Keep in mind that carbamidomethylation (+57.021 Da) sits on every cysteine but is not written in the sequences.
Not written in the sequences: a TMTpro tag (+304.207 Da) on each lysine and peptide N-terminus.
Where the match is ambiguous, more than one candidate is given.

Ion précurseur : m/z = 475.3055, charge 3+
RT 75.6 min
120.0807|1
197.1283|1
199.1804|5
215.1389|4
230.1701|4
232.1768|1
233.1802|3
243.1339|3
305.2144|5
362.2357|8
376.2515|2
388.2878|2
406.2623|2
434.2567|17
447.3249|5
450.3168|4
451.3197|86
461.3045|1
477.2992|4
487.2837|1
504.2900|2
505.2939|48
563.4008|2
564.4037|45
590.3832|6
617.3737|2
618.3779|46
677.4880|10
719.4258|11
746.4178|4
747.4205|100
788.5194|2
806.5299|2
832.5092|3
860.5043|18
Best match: EALELLK (75%) / EALELIK (10%) / EAIEILK (5%) / EAIELIK (5%)
Annotated peaks for the leading candidate: b4 = 747.4205 | y1 = 451.3197 | b2 = 505.2939 | b3 = 618.3779 | y2 = 564.4037 | b5 = 860.5043 | b1 = 434.2567 | a4 = 719.4258 | y3 = 677.4880 | a3 = 590.3832 | tag ion = 305.2144 | int LE-CO = 215.1389 | a2 = 477.2992 | a5 = 832.5092 | int LE = 243.1339 | y4 = 806.5299 | y4-H2O = 788.5194 | a1 = 406.2623 | b2-H2O = 487.2837

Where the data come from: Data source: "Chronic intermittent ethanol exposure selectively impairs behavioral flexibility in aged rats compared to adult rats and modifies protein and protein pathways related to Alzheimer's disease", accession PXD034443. Source species: Rattus norvegicus. Sample conditions: material: hippocampus; time: aged (70 weeks old at start); tmt mix: ethanol gavage and water gavage rats; fraction: 5. Protease for the digest: trypsin. Instrument: Q Exactive HF.